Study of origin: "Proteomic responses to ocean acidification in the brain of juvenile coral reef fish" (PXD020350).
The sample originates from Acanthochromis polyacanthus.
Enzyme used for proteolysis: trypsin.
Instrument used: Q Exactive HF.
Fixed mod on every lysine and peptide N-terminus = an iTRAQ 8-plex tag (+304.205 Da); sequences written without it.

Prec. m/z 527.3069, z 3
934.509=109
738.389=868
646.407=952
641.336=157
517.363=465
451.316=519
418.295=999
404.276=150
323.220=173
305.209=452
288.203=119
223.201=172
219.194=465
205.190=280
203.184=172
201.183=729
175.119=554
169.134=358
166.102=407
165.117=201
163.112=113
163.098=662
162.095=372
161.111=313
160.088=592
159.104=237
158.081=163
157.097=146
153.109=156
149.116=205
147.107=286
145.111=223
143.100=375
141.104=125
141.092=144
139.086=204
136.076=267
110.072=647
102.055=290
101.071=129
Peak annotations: y1 = 175.119; y2 = 288.203; y5 = 641.336; y6 = 738.389; y8 = 934.509; b1 = 418.295; b2 = 517.363; b3 = 646.407; immonium E = 102.055; immonium H = 110.072; whole tag = 305.209
Possible identities: {"LVEPVPDTHIR": "99%"}
Mods: only the fixed ones
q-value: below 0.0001
Residues whose order the peaks leave open: P4-V5, D7-H9